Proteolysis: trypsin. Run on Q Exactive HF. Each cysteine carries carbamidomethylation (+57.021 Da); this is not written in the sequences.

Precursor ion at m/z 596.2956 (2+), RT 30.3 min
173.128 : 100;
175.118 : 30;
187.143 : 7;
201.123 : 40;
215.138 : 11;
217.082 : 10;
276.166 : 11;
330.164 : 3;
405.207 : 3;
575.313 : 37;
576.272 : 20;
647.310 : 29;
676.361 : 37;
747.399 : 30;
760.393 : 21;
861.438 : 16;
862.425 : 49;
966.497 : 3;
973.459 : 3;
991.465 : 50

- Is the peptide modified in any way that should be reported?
  No.

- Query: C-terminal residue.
  R (arginine).

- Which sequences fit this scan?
  SLEDATGLETR
Est. probability: 99%

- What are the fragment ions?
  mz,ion
173.128,a2+
175.118,y1+
201.123,b2+
276.166,y2+
330.164,b3+
405.207,y3+
575.313,y5+
676.361,y6+
747.399,y7+
862.425,y8+
973.459,y9-H2O+
991.465,y9+

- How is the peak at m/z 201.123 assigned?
  m/z 201.123, ion b2+, the first 2 residues (SL), charge 1+.